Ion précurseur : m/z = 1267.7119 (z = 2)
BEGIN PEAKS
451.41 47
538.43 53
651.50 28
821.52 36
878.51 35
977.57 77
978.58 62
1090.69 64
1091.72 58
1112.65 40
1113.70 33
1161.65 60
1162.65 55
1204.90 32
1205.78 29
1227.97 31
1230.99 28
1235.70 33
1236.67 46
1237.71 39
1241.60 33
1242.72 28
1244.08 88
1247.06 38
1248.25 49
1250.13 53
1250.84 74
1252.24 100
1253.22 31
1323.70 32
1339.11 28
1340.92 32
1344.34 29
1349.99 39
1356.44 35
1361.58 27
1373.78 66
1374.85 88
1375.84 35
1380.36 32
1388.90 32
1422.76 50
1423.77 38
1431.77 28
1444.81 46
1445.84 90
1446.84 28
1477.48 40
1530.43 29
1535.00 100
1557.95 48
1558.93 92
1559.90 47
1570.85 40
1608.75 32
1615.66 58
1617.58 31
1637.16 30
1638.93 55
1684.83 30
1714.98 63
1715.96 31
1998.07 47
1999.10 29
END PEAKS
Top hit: [+304.2071]-AGATSEGVLANFFNSLLSK[+304.2071] - high
PTMs: a TMTpro tag on the N-terminus and a TMTpro tag on K19
Elemental formula: C102[13C]14H186N24[15N]4O34
Calculated monoisotopic mass: 2533.4037 Da
Precursor error: +2.2 ppm
Explained intensity: 29%
Bonds covered: 9 of 18
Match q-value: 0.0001
From protein: Cytoplasmic dynein 1 light intermediate chain 1 (DYNC1LI1, Q9Y6G9)
Location: 436-454
Species: Homo sapiens
Neutral mass: 2533.409 Da
Annotated peaks:
  451.41 y1+ +K[+304.2071]
  538.43 y2+ +S
  651.50 y3+ +L
  1112.65 y7+
  1373.78 y9+ +NF
  1444.81 y10+ +A
  1557.95 y11+ +L
  821.52 b6+
  878.51 b7+ +G
  977.57 b8+ +V
  1090.69 b9+ +L
  1161.65 b10+ +A
  1422.76 b12+ +NF
  978.58 b8+ M+1
  1113.70 y7+ M+1
  1162.65 b10+ M+1
  1423.77 b12+ M+1

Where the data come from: organism=Homo sapiens. Conditions of this sample: strain: HEK293T; material: cultured cells; extract: AHA-labelled newly synthesized proteins, streptavidin enrichment. Proteins were cut into peptides with trypsin. Spectra were acquired by CID fragmentation; the instrument was Orbitrap Fusion Lumos. Fragments were measured at unit resolution, so match them within 0.5 m/z.